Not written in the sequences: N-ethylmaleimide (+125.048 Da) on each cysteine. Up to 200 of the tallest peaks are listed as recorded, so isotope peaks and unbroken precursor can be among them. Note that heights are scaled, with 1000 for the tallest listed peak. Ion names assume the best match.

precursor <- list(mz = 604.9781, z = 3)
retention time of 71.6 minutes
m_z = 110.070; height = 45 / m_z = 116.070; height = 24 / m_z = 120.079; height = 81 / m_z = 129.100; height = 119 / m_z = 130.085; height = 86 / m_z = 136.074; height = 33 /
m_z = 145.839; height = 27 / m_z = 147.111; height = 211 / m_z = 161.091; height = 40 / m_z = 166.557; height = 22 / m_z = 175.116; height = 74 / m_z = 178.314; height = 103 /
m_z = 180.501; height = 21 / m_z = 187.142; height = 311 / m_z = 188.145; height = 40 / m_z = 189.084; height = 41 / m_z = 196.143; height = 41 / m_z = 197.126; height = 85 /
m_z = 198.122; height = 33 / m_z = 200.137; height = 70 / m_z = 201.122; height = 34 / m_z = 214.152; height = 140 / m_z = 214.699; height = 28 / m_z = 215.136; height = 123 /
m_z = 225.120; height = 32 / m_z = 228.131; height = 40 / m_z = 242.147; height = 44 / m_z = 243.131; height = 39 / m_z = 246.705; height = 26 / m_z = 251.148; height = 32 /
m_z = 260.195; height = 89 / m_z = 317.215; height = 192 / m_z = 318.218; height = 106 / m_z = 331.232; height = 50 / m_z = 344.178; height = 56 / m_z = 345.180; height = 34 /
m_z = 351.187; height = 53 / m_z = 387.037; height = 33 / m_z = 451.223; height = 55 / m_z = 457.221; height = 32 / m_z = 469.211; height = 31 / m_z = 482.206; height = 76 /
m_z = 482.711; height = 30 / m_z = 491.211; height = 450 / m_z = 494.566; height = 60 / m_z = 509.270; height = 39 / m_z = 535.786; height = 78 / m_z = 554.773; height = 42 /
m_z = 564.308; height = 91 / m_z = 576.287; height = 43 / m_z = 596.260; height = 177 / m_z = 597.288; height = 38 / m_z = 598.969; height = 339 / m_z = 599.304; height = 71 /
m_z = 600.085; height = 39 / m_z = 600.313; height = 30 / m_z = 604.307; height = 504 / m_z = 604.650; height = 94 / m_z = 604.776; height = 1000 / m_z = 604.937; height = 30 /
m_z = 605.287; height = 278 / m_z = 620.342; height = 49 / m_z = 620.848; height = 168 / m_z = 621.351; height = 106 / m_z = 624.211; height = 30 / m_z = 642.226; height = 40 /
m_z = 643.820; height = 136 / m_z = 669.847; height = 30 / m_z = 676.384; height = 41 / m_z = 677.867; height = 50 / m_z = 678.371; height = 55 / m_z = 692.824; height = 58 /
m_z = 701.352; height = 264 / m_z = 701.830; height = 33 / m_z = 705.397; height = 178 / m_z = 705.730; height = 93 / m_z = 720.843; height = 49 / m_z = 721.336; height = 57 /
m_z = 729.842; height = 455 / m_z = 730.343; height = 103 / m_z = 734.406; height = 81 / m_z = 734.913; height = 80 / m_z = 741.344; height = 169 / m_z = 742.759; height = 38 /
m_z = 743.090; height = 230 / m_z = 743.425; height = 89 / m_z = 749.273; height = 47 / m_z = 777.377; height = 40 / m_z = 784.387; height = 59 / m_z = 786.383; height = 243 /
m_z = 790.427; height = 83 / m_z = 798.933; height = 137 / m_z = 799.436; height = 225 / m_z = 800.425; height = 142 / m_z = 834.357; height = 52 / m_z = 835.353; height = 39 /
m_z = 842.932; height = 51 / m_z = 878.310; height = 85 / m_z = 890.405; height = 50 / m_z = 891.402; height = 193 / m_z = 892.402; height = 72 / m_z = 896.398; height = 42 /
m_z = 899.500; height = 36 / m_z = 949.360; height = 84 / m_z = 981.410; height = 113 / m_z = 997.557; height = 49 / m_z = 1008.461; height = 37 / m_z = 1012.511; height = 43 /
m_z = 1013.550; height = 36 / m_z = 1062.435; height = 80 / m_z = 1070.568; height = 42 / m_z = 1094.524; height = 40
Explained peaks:
| m/z | ion |
|---|---|
| 175.116 | y1 +R |
| 451.223 | y3 +FE |
| 564.308 | y4 +L |
| 351.187 | y5(2+) +H |
| 800.425 | y6 +V |
| 899.500 | y7 +V |
| 1013.550 | y8 +N |
| 1070.568 | y9 +G |
| 535.786 | y9(2+) |
| 643.820 | y11(2+) +SE |
| 701.352 | y12(2+) +D |
| 729.842 | y13(2+) +G |
| 786.383 | y14(2+) +I |
| 842.932 | y15(2+) +L |
| 242.147 | b2 +QL |
| 692.824 | y12-NH3(2+) |
| 720.843 | y13-H2O(2+) |
| 721.336 | y13-NH3(2+) |
| 777.377 | y14-H2O(2+) |
| 225.120 | b2-NH3 |
| 509.270 | b5-H2O |
| 597.288 | b6-NH3 |
| 896.398 | b9-H2O |
| 1094.524 | b11-H2O |
| 214.152 | a2 |
| 598.969 | precursor-H2O(3+) |
| 110.070 | immonium H |
| 120.079 | immonium F |
| 599.304 | precursor-H2O(3+) isotope |
| 730.343 | y13(2+) isotope |
Proposed peptides:
- QLIGDSEGNVVHLFER: 99%
PTMs: none | Formula: C79H125N23O26 | Monoisotopic mass: 1811.9166 Da | Intensity explained: 27% | Backbone bonds with an ion: 13 of 15 | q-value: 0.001 | Neutral mass: 1811.912 Da | Termini: one end was not made by the enzyme

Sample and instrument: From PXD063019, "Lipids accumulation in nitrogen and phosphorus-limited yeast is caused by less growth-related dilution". The study's record names Yarrowia lipolytica and Rhodotorula toruloides. Cleavage enzyme: trypsin. Ion dissociation was performed by HCD.